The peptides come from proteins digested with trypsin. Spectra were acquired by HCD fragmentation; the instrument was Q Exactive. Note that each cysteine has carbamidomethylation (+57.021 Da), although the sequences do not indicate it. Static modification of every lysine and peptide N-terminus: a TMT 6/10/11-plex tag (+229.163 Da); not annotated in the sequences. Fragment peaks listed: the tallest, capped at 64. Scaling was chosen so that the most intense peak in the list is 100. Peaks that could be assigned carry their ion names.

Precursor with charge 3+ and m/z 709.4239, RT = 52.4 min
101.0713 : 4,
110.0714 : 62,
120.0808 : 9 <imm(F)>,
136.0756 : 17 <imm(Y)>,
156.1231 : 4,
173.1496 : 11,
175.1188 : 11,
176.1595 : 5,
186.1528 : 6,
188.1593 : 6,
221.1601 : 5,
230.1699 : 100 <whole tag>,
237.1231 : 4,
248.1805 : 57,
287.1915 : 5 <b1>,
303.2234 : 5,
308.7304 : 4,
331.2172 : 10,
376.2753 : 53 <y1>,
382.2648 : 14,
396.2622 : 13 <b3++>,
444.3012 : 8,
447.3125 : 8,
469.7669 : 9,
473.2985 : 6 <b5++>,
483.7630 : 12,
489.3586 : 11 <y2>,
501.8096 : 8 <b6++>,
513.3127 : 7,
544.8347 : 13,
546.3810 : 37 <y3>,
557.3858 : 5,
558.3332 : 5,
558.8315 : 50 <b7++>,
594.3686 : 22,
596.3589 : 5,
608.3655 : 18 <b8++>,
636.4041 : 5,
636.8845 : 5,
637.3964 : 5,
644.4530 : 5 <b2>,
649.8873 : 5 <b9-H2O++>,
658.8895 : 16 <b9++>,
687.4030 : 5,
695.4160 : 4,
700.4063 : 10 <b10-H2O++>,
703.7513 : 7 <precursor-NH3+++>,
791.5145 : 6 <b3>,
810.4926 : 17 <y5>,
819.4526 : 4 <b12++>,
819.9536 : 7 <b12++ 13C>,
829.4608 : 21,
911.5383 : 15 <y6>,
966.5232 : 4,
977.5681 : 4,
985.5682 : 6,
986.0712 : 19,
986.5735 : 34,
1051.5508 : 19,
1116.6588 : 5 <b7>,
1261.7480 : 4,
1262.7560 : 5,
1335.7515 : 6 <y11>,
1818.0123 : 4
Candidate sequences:
#1 GKFPGGNVTTYGLK (99%)
Modified residues: only the fixed ones; Theoretical neutral mass: 2125.2504 Da; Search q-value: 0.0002; Residues whose order the peaks leave open: P4-G5, T10-Y11